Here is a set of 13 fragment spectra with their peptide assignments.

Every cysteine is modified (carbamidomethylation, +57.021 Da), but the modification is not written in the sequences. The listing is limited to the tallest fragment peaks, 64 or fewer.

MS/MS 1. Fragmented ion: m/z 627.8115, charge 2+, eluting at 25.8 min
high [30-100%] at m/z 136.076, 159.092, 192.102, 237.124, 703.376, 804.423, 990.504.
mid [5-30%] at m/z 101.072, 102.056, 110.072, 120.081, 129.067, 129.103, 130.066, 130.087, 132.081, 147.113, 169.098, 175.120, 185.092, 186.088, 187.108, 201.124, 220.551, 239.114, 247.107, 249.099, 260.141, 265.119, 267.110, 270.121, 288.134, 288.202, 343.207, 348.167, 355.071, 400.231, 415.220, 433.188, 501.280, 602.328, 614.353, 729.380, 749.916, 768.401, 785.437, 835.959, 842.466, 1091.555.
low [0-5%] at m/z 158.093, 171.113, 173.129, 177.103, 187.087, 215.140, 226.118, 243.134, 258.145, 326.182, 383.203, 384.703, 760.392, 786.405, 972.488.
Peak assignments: 175.12 (y1); 343.21 (y3); 400.23 (y4); 501.28 (y5); 602.33 (y6); 703.38 (y7); 804.42 (y8); 990.50 (y9); 1091.56 (y10); 265.12 (b2); 158.09 (y1-NH3); 326.18 (y3-NH3); 383.20 (y4-NH3); 972.49 (y9-H2O); 247.11 (b2-H2O); 433.19 (b3-H2O); 237.12 (a2); 169.10 (PA internal); 226.12 (GPA internal); 260.14 (TW-CO internal); 288.13 (TW internal); 136.08 (Imm-Y); 159.09 (Imm-W)
Possible sequences:
- YTWTTTTGPAR | confident, 99%
Measured neutral mass: 1253.608 Da

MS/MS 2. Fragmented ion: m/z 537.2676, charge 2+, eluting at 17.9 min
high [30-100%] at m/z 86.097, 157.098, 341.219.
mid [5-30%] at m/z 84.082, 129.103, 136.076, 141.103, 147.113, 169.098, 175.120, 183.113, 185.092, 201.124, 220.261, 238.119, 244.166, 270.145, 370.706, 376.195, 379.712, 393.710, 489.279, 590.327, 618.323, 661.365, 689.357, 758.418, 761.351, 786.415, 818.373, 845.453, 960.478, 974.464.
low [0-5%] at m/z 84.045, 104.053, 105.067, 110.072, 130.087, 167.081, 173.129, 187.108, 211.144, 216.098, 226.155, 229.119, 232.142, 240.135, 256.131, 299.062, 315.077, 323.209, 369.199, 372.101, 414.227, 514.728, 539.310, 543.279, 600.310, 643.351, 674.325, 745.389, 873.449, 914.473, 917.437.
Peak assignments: 147.11 (y1); 244.17 (y2); 341.22 (y3); 543.28 (y5); 674.33 (y6); 761.35 (y7); 818.37 (y8); 917.44 (y9); 974.46 (y10); 157.10 (b2); 130.09 (y1-NH3); 226.16 (y2-H2O); 323.21 (y3-H2O); 129.10 (a2); 84.08 (Imm-K-NH3); 104.05 (Imm-M)
Possible sequences:
- VGVGSMSDPPK | confident, 99%
Measured neutral mass: 1072.521 Da

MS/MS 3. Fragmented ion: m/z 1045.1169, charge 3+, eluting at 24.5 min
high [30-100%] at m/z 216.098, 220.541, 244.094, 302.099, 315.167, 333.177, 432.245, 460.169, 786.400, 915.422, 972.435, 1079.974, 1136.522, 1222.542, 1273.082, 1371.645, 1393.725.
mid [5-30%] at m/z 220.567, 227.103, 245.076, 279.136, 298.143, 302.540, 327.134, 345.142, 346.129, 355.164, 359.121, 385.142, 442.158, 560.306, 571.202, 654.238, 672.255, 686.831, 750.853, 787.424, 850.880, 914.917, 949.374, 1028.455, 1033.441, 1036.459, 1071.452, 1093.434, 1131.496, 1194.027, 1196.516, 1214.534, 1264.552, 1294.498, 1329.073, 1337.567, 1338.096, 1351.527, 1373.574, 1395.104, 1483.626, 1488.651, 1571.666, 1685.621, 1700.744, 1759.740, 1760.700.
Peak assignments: 333.18 (y3); 432.25 (y4); 560.31 (y5); 786.40 (y7); 1371.65 (y12); 750.85 (y13^2); 1700.74 (y15); 850.88 (y15^2); 914.92 (y16^2); 972.44 (y17^2); 1036.46 (y18^2); 1079.97 (y19^2); 1136.52 (y20^2); 1194.03 (y21^2); 1222.54 (y22^2); 1273.08 (y23^2); 1337.57 (y24^2); 1395.10 (y25^2); 216.10 (b3); 345.14 (b4); 460.17 (b5); 1351.53 (b25^2); 315.17 (y3-H2O); 1071.45 (y19-NH3^2); 1264.55 (y23-NH3^2); 1329.07 (y24-NH3^2); 327.13 (b4-H2O); 442.16 (b5-H2O); 571.20 (b6-H2O); 672.26 (b7-H2O); 227.10 (EP internal); 244.09 (QD internal); 245.08 (ED internal); 302.10 (GED internal); 359.12 (GGED internal); 915.42 (y16^2 isotope)
Possible sequences:
- TGGEDETGDLSQDQEAEGNREEPEQVEGK | confident, 99%
Measured neutral mass: 3132.329 Da

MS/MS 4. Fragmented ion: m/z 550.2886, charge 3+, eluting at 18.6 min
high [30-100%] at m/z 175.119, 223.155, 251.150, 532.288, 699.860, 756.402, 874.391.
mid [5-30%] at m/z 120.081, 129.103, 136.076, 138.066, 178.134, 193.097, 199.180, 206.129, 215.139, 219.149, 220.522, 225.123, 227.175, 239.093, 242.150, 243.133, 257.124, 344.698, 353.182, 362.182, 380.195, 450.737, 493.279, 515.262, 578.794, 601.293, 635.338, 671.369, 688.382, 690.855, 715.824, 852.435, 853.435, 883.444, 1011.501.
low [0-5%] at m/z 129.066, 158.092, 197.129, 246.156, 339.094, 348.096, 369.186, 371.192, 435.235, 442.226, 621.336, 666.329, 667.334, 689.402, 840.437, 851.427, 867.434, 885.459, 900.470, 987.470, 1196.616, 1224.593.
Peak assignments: 175.12 (y1); 435.24 (y3); 532.29 (y4); 688.38 (y5); 344.70 (y5^2); 900.47 (y7); 450.74 (y7^2); 578.79 (y9^2); 635.34 (y10^2); 699.86 (y11^2); 756.40 (y12^2); 251.15 (b2); 380.20 (b3); 493.28 (b4); 621.34 (b5); 158.09 (y1-NH3); 515.26 (y4-NH3); 671.37 (y5-NH3); 883.44 (y7-NH3); 442.23 (y7-NH3^2); 1011.50 (y8-NH3); 690.86 (y11-H2O^2); 362.18 (b3-H2O); 1196.62 (b10-H2O); 223.16 (a2); 215.14 (IE-CO internal); 225.12 (IE-H2O internal); 242.15 (LQ internal); 243.13 (IE internal); 257.12 (QQ internal); 353.18 (ELQ-H2O internal); 369.19 (PDR internal); 371.19 (ELQ internal); 136.08 (Imm-Y)
Possible sequences:
- HIELQQPDRPPYR | confident, 99%
Measured neutral mass: 1647.844 Da

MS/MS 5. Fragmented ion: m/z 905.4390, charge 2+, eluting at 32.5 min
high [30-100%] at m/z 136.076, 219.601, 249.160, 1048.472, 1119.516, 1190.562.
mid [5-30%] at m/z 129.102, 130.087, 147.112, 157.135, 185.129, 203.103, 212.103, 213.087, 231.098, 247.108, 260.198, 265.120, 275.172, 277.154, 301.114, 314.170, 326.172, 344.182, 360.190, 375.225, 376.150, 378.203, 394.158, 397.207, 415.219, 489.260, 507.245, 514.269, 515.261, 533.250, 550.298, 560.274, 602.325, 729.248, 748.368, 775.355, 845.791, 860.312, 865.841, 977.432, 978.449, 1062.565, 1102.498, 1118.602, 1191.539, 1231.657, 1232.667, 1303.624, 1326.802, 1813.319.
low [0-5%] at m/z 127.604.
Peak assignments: 147.11 (y1); 260.20 (y2); 375.23 (y3); 489.26 (y4); 748.37 (y6); 977.43 (y8); 1048.47 (y9); 1119.52 (y10); 1190.56 (y11); 1303.62 (y12); 277.15 (b2); 378.20 (b3); 507.25 (b4); 129.10 (y1-H2O); 130.09 (y1-NH3); 1102.50 (y10-NH3); 360.19 (b3-H2O); 602.33 (b5-H2O); 249.16 (a2); 157.14 (LA-CO internal); 185.13 (LA internal); 203.10 (TE-CO internal); 213.09 (TE-H2O internal); 231.10 (TE internal); 247.11 (YT-H2O internal); 265.12 (YT internal); 301.11 (AND internal); 314.17 (ELA internal); 326.17 (TEL-H2O internal); 344.18 (TEL internal); 376.15 (YTE-H2O internal); 394.16 (YTE internal); 415.22 (TELA internal); 136.08 (Imm-Y)
Possible sequences:
- LYTELAAANDCVNDLK | confident, 99%
Measured neutral mass: 1808.863 Da

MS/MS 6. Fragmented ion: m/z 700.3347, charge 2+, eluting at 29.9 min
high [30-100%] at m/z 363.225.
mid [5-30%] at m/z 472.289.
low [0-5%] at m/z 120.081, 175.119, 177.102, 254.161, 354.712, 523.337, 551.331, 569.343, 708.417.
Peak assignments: 175.12 (y1); 472.29 (y4); 363.23 (y6^2); 708.42 (y6-NH3); 354.71 (y6-NH3^2); 254.16 (PR internal); 551.33 (PRPSL internal); 120.08 (Imm-F)
Possible sequences:
- (pyro)-QEGFDDPRPSLR | probable, 90%
Measured neutral mass: 1398.655 Da

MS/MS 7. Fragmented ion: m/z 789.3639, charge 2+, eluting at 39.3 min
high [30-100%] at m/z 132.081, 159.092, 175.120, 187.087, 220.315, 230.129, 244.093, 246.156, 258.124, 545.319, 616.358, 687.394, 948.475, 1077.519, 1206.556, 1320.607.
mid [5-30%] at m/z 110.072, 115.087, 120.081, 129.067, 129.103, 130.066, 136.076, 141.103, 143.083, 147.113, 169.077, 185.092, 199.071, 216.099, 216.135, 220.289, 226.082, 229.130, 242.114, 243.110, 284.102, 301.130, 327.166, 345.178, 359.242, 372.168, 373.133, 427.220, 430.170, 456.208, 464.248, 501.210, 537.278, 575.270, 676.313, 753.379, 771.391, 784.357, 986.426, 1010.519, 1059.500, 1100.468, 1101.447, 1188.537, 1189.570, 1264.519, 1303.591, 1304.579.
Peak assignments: 175.12 (y1); 246.16 (y2); 359.24 (y3); 545.32 (y4); 616.36 (y5); 687.39 (y6); 948.48 (y8); 1077.52 (y9); 1206.56 (y10); 1320.61 (y11); 258.12 (b2); 372.17 (b3); 501.21 (b4); 229.13 (y2-NH3); 1059.50 (y9-H2O); 1188.54 (y10-H2O); 1303.59 (y11-NH3); 230.13 (a2); 115.09 (AA-CO internal); 143.08 (AA internal); 216.10 (NE-CO internal); 226.08 (NE-H2O internal); 244.09 (NE internal); 301.13 (WN internal); 373.13 (NEE internal); 430.17 (WNE internal); 159.09 (Imm-W)
Possible sequences:
- AWNEECTAAWIAR | confident, 99%
Measured neutral mass: 1576.713 Da

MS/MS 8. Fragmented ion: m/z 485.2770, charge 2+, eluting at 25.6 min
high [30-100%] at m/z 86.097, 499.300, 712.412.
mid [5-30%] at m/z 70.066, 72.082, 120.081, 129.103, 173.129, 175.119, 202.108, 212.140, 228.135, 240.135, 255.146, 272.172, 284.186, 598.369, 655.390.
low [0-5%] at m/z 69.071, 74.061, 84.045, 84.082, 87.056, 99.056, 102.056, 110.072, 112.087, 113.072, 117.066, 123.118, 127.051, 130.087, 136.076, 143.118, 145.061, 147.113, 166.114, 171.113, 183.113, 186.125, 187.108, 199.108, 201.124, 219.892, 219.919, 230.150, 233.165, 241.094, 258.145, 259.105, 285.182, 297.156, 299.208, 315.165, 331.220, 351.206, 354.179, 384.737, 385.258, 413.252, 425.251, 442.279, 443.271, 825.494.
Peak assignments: 175.12 (y1); 272.17 (y2); 385.26 (y3); 442.28 (y4); 499.30 (y5); 598.37 (y6); 655.39 (y7); 712.41 (y8); 825.49 (y9); 413.25 (y9^2); 145.06 (b2); 258.15 (b3); 315.17 (b4); 255.15 (y2-NH3); 425.25 (y4-NH3); 127.05 (b2-H2O); 240.14 (b3-H2O); 297.16 (b4-H2O); 354.18 (b5-H2O); 117.07 (a2); 230.15 (a3); 143.12 (IG-CO internal); 171.11 (IG internal); 173.13 (SI-CO internal); 183.11 (SI-H2O internal); 201.12 (SI internal); 228.14 (IGG internal); 70.07 (Imm-P); 72.08 (Imm-V); 86.10 (Imm-L/I); 112.09 (Imm-R-NH3)
Possible sequences:
- GSIGGVGGLPR | confident, 99%
Measured neutral mass: 968.539 Da

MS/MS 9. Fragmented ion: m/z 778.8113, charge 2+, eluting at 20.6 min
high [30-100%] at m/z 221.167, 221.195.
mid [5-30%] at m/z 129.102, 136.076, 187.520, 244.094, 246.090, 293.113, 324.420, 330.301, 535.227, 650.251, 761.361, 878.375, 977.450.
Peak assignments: 535.23 (y4); 650.25 (y5); 878.38 (y7); 977.45 (y8); 246.09 (b2)
Possible sequences:
- MNSSCVDIDECAR | probable, 90%
Measured neutral mass: 1555.608 Da

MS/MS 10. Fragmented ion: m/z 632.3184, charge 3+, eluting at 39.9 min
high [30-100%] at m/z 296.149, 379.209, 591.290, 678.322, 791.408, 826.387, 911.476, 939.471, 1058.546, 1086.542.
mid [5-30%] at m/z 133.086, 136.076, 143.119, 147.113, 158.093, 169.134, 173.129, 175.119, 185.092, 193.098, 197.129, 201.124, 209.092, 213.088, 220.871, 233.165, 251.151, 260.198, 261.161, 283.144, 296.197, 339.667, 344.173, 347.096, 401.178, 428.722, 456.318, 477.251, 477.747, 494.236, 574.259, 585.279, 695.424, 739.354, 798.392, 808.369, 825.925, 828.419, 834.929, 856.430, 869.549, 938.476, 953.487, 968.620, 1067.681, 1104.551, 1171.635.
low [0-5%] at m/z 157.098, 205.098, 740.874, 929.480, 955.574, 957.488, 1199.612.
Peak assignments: 175.12 (y1); 379.21 (y3); 494.24 (y4); 591.29 (y5); 296.15 (y5^2); 678.32 (y6); 339.67 (y6^2); 791.41 (y7); 938.48 (y8); 834.93 (y15^2); 957.49 (b9); 1104.55 (b10); 158.09 (y1-NH3); 574.26 (y5-NH3); 825.93 (y15-H2O^2); 209.09 (b2-H2O); 585.28 (b5-H2O); 739.35 (b7-H2O); 826.39 (b8-H2O); 939.47 (b9-H2O); 1086.54 (b10-H2O); 929.48 (a9); 157.10 (SP-CO internal); 173.13 (SI-CO internal); 185.09 (SP internal); 201.12 (SI internal); 205.10 (GF internal); 213.09 (PD internal); 233.17 (IF-CO internal); 261.16 (IF internal); 136.08 (Imm-Y)
Possible sequences:
- EPGYRPGSIFLSPDGFR | confident, 99%
Measured neutral mass: 1893.933 Da

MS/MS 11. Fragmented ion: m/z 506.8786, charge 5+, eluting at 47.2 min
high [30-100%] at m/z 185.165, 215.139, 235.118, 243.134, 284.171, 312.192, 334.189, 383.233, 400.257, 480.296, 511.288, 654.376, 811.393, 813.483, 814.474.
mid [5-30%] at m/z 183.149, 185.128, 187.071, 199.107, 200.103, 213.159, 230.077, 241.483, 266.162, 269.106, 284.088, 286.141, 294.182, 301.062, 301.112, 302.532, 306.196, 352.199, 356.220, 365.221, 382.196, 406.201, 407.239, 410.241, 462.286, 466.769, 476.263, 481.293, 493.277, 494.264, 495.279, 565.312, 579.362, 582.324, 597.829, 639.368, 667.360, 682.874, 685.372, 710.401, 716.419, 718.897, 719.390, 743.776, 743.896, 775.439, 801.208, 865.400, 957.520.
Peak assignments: 284.17 (y2); 480.30 (y4); 579.36 (y5); 716.42 (y6); 813.48 (y7); 407.24 (y7^2); 597.83 (y10^2); 654.38 (y11^2); 718.90 (y12^2); 775.44 (y13^2); 199.11 (b2); 312.19 (b3); 383.23 (b4); 511.29 (b5); 582.32 (b6); 811.39 (b8); 266.16 (y2-H2O); 462.29 (y4-H2O); 294.18 (b3-H2O); 365.22 (b4-H2O); 493.28 (b5-H2O); 494.26 (b5-NH3); 865.40 (b9-NH3); 185.13 (LA internal); 185.17 (VL-CO internal); 187.07 (DA internal); 200.10 (AQ internal); 213.16 (VL internal); 215.14 (LE-CO internal); 230.08 (ND internal); 235.12 (HP internal); 243.13 (LE internal); 269.11 (MH internal); 286.14 (DAV internal); 301.11 (AND internal); 334.19 (PHV internal); 356.22 (LEL internal); 410.24 (PLAQ internal); 495.28 (LIMH internal)
Possible sequences:
- TPLAQANDAVLELIMHPHVPVHK | confident, 99%
Measured neutral mass: 2529.357 Da

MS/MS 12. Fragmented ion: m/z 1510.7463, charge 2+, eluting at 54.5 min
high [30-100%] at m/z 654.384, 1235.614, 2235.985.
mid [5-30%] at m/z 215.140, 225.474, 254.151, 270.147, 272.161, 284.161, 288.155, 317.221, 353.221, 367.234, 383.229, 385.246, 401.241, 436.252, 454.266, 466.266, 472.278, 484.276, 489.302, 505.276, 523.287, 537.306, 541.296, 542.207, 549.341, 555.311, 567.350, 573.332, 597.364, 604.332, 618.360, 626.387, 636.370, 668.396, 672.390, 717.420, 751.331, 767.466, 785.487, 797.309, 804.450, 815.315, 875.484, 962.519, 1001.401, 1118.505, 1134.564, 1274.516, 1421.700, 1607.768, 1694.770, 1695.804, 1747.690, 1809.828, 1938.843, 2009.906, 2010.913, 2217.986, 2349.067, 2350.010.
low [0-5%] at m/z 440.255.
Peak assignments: 317.22 (y3); 489.30 (y5); 604.33 (y6); 717.42 (y7); 804.45 (y8); 875.48 (y9); 962.52 (y10); 1134.56 (y12); 1235.61 (y13); 1421.70 (y14); 1607.77 (y15); 1809.83 (y17); 1938.84 (y18); 2009.91 (y19); 2235.99 (y21); 1118.51 (y21^2); 2349.07 (y22); 272.16 (b3); 385.25 (b4); 472.28 (b5); 672.39 (b7); 785.49 (b8); 2217.99 (y21-H2O); 254.15 (b3-H2O); 367.23 (b4-H2O); 454.27 (b5-H2O); 541.30 (b6-H2O); 654.38 (b7-H2O); 767.47 (b8-H2O); 215.14 (TL internal); 270.15 (LSS-H2O internal); 288.16 (LSS internal); 401.24 (VTLS internal); 542.21 (PEAED internal); 2010.91 (y19 isotope)
Possible sequences:
- AVTLSSLIPEAEDSWWTGDSASLDTAGIK | confident, 99%
Measured neutral mass: 3019.478 Da

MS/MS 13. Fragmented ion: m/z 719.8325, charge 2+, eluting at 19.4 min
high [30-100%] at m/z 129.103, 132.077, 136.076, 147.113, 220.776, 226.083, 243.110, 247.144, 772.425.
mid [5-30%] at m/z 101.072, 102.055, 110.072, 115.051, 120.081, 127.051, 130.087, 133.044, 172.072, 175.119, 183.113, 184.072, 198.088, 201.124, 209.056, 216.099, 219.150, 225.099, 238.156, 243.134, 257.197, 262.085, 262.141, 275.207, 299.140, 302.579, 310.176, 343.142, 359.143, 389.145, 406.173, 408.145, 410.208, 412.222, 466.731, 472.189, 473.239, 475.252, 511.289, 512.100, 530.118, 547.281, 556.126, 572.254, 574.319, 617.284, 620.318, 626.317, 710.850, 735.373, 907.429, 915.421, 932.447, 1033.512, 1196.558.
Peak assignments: 147.11 (y1); 262.14 (y2); 475.25 (y4); 574.32 (y5); 772.43 (y7); 932.45 (y8); 466.73 (y8^2); 1033.51 (y9); 1196.56 (y10); 243.11 (b2); 406.17 (b3); 129.10 (y1-H2O); 130.09 (y1-NH3); 915.42 (y8-NH3); 225.10 (b2-H2O); 226.08 (b2-NH3); 389.15 (b3-NH3); 412.22 (PTVN internal); 511.29 (PTVNV internal); 626.32 (PTVNVD internal); 101.07 (Imm-Q); 133.04 (Imm-C(cam)); 136.08 (Imm-Y)
Possible sequences:
- NQYTCPTVNVDK | confident, 99%
Measured neutral mass: 1437.650 Da

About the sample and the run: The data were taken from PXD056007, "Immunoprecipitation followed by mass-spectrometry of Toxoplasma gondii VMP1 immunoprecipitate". The biological material was derived from Toxoplasma gondii RH. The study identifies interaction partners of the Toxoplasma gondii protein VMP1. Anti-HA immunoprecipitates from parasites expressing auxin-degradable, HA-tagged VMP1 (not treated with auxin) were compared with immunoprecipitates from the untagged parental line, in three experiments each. The digestion used trypsin. Spectra were acquired by HCD fragmentation; the instrument was Q Exactive HF.